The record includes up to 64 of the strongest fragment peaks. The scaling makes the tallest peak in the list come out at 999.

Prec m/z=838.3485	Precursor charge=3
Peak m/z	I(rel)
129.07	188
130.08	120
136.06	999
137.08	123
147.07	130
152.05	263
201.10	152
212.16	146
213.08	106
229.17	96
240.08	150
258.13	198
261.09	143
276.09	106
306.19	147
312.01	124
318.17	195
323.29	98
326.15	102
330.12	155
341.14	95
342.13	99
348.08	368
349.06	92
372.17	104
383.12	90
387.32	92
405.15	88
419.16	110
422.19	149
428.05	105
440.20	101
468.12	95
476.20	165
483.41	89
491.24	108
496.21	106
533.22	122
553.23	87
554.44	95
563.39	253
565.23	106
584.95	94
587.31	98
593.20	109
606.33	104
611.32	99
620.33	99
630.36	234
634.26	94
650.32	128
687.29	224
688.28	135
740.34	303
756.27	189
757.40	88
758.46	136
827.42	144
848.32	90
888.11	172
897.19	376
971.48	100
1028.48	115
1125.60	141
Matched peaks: none made
Assignment: no reliable match
Observed mass: 2512.024 Da

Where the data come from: The sample material stems from Mus musculus. What were the spectra measured on? Orbitrap Fusion Lumos. Fragment masses are of low resolution, good to about 0.5 m/z.